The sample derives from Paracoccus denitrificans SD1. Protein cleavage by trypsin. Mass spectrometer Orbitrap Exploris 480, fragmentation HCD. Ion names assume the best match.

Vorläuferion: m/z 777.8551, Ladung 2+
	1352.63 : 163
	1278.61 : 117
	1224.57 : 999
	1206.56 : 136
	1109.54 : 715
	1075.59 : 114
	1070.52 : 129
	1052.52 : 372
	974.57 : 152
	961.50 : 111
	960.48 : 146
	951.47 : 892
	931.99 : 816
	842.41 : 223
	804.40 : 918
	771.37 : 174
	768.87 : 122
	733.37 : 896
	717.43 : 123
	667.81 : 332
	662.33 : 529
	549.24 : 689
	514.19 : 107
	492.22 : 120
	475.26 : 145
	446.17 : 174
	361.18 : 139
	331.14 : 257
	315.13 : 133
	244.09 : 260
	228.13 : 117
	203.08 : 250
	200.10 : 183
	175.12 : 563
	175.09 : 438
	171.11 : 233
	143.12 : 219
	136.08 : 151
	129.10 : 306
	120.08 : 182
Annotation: 175.12 y1; 361.18 y3; 492.22 y4; 549.24 y5; 662.33 y6; 733.37 y7; 804.40 y8; 951.47 y9; 1052.52 y10; 1109.54 y11; 1224.57 y12; 1352.63 y13; 203.08 b2; 331.14 b3; 446.17 b4; 1206.56 y12-H2O; 667.81 y13-H2O^2; 175.09 a2; 143.12 internal LG-CO; 171.11 internal LG; 200.10 internal AQ; 244.09 internal QD; 315.13 internal AQD; 120.08 immonium F
Possible identities:
- MAQDGTFAALGMADR: high
Error: -0.6 ppm
Explained intensity: 76%
Bonds covered: 12 of 14
Protein match: site-specific DNA-methyltransferase (adenine-specific) (Pden_1525, A1B281)
Taxon: Paracoccus denitrificans
Neutral mass: 1553.696 Da
Stretches of unproven order: M1-A2, A13-D14